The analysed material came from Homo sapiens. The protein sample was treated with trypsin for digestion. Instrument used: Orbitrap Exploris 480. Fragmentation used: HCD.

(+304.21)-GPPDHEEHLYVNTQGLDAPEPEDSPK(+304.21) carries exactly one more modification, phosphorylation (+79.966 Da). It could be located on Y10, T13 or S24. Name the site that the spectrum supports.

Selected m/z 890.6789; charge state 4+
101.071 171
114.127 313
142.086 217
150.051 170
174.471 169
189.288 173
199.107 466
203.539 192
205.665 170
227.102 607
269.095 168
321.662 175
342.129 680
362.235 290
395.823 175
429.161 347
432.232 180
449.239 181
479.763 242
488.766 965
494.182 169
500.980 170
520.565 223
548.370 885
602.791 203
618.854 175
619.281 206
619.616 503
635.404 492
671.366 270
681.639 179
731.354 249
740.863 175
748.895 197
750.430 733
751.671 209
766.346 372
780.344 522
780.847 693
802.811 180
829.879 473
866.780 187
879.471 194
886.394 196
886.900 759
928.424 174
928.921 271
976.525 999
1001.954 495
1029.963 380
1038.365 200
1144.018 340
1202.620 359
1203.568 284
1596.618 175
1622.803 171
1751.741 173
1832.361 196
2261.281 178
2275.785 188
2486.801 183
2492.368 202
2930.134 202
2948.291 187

Y10 accounts for b10^2+ at 780.344, b11^2+ at 829.879 and b12^2+ at 886.900, which T13 cannot do. Looking at y6^2+ at 488.766, b12^2+ at 886.900 and y6 at 976.525, the match is with Y10, not with S24. Modification site Y10, peptide (+304.21)-GPPDHEEHLY(+79.97)VNTQGLDAPEPEDSPK(+304.21).

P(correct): 99%
Interpreted peaks:
101.071 immonium Q
199.107 PE-28 internal
227.102 PE internal
342.129 PED internal
362.235 b1
429.161 PEDS internal
479.763 y6-18^2+
488.766 y6^2+
494.182 HLY(+79.97) internal
520.565 b10^3+
548.370 y2
635.404 y3
671.366 b4
750.430 y4
780.344 b10^2+
780.847 b10^2+ iso1
829.879 b11^2+
879.471 y5
886.900 b12^2+
928.424 b13-18^2+
928.921 b13-18^2+ iso1
976.525 y6
1029.963 b15^2+
1144.018 b17^2+
1202.620 y8
1203.568 b8